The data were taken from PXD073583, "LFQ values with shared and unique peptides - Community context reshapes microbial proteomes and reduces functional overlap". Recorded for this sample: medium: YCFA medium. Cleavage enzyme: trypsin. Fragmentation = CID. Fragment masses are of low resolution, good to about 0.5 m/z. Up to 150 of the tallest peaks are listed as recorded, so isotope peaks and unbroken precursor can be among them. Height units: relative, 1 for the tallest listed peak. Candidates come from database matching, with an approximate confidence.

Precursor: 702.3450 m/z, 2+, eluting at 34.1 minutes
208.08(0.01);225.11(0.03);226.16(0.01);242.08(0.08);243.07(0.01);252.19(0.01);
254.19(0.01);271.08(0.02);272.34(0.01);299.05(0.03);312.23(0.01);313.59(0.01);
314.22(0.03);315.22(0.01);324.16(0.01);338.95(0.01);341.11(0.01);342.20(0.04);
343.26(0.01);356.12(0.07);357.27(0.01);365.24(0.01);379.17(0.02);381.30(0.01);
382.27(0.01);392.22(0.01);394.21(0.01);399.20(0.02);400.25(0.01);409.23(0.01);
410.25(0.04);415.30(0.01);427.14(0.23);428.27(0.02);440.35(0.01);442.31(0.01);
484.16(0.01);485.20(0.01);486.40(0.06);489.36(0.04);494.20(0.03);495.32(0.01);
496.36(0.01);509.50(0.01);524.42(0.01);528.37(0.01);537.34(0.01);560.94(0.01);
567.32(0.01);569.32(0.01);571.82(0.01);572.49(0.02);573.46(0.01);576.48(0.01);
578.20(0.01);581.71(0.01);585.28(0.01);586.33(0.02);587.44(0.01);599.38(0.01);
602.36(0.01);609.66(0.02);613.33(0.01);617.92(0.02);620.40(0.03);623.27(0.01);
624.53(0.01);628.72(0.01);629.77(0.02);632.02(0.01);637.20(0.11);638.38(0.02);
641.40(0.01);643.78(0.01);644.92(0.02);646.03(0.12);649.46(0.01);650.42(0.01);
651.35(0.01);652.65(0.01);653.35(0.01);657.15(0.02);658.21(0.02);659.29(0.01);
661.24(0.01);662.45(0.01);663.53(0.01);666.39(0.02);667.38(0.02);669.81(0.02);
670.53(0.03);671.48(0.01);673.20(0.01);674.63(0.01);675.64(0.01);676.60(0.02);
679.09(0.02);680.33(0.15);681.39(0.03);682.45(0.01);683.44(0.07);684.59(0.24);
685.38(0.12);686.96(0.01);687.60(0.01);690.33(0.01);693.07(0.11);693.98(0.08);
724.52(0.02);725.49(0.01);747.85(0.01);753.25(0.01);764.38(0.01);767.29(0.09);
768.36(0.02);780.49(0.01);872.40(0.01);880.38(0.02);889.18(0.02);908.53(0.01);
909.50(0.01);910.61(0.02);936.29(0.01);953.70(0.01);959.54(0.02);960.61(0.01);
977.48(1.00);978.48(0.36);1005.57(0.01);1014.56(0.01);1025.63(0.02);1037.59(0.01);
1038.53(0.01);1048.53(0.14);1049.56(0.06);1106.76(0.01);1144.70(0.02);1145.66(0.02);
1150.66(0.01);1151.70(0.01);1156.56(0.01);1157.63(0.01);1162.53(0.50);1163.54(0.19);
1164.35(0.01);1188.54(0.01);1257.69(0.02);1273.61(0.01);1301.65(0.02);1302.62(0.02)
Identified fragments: 494.20 [y4]; 680.33 [y6 +GE]; 767.29 [y7 +S]; 977.48 [y9 +PL]; 489.36 [y9 2+]; 1048.53 [y10 +A]; 1162.53 [y11 +N]; 646.03 [y12 2+ +Q]; 242.08 [b2 +IQ]; 356.12 [b3 +N]; 427.14 [b4 +A]; 1025.63 [b10]; 225.11 [b2-NH3]; 410.25 [b4-NH3]; 620.40 [b6-NH3]; 399.20 [a4]; 693.07 [precursor-H2O 2+]; 357.27 [b3 isotope]; 428.27 [b4 isotope]; 495.32 [y4 isotope]; 681.39 [y6 isotope]; 768.36 [y7 isotope]; 978.48 [y9 isotope]; 1049.56 [y10 isotope]; 1163.54 [y11 isotope]
Sequence: IQNAPLSGEDMTK, confident
PTMs: none; Elemental formula: C58H98N16O22S; Explained intensity: 62%; Bond coverage: 8 of 12; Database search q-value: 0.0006; Source protein: Molecular chaperone HtpG (SAMN02745229_01475, A0A1M5YH52); Protein positions: 680-692; Neutral mass: 1402.675 Da; Order not shown by the fragments: P5-L6, G8-E9, M11-K13